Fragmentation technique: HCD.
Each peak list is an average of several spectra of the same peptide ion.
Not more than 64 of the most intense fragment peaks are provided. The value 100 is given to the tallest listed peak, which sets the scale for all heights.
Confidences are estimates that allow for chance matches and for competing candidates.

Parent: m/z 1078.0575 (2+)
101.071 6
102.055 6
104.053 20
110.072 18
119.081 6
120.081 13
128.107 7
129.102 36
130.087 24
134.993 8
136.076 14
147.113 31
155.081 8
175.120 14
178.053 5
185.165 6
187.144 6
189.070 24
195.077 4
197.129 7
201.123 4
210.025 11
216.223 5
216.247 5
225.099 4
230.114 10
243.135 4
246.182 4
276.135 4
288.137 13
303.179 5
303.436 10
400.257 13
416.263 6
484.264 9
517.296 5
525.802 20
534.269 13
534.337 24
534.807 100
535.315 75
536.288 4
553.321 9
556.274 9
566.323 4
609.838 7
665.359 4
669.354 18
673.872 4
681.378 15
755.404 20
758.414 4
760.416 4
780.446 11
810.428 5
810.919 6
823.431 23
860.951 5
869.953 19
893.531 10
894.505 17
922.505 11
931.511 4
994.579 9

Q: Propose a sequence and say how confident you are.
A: M(ox)GVITQYQSHTLVQHIQR, 0.98

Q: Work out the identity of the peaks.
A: 535.315 is y4-H2O, 755.404 is y12^2, 104.053 is immonium M, 869.953 is y14^2, 110.072 is immonium H, 681.378 is y5, 175.120 is y1, 136.076 is immonium Y, 780.446 is y6, 893.531 is y7, 994.579 is y8, 553.321 is y4, 609.838 is y10^2, 416.263 is y3, 101.071 is immonium Q, 810.919 is y13-NH3^2, 303.179 is y2, 810.428 is y13-H2O^2, 860.951 is y14-H2O^2, 566.323 is y9^2, 276.135 is a3, 665.359 is y11-NH3^2, 673.872 is y11^2, 536.288 is y4-NH3

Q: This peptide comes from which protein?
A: Glucose-1-phosphate adenylyltransferase (glgC, P0A6V1), residues 69 to 86.

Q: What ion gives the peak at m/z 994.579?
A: Ion y8 is the peak at m/z 994.579: the last 8 residues (TLVQHIQR), charge 1+.

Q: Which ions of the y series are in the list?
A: y1, y2, y3, y4, y5, y6, y7, y8, y9, y10, y11, y12 and y14.